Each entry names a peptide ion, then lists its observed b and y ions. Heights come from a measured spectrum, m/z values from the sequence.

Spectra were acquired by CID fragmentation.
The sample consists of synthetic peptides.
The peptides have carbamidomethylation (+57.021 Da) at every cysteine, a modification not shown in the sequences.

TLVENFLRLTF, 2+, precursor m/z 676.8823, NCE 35
215.1390 3 b2+
267.1339 6 y2+
314.2074 3 b3+
325.2052 2 y5++
380.2180 4 y3+
443.2500 2 b4+
487.2769 17 b8++
520.2822 1 y8++
536.3191 9 y4+
543.8190 25 b9++
557.2930 2 b5+
569.8164 5 y9++
594.3428 100 b10++
626.3585 1 y10++
649.4032 20 y5+
704.3614 3 b6+
796.4716 2 y6+
817.4454 3 b7+
910.5145 4 y7+
973.5466 18 b8+
1039.5571 5 y8+
1086.6306 18 b9+
1138.6255 3 y9+
1187.6783 5 b10+

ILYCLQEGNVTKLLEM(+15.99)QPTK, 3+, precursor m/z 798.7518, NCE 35
227.1754 2 b2+
248.1605 1 y2+
345.2133 7 y3+
375.1786 1 y6++
390.2387 6 b3+
473.2718 2 y4+
488.2626 1 y8++
550.2694 7 b4+
552.3101 4 y9++
602.8339 8 y10++
620.3073 11 y5+
652.3682 2 y11++
663.3535 7 b5+
709.3896 4 y12++
710.3687 8 b12++
737.9003 16 y13++
749.3498 24 y6+
766.9107 13 b13++
791.4120 1 b6+
802.4216 1 y14++
823.4528 5 b14++
862.4339 12 y7+
866.4509 58 y15++
887.9741 2 b15++
920.4546 5 b7+
922.9930 77 y16++
961.4918 2 b16++
975.5179 8 y8+
977.4761 3 b8+
1003.0083 100 y17++
1091.5190 1 b9+
1103.6129 1 y9+
1124.5713 3 b19++
1141.0820 16 y19++
1190.5874 4 b10+
1204.6606 1 y10+
1291.6351 4 b11+
1303.7290 1 y11+
1417.7720 1 y12+
1419.7301 1 b12+
1474.7933 1 y13+
1532.8141 1 b13+
1603.8359 1 y14+
1645.8982 1 b14+
1774.9408 1 b15+

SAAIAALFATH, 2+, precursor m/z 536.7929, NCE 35
156.0768 2 y1+
159.0764 5 b2+
230.1135 22 b3+
257.1244 11 y2+
328.1616 32 y3+
330.1792 1 y6++
343.1976 33 b4+
414.2347 33 b5+
422.2398 3 y8++
457.7584 13 y9++
475.2299 81 y4+
485.2718 28 b6+
493.2769 1 y10++
588.3140 39 y5+
598.3559 59 b7+
659.3511 57 y6+
730.3882 100 y7+
745.4243 33 b8+
816.4614 19 b9+
843.4723 19 y8+
914.5094 19 y9+
917.5091 10 b10+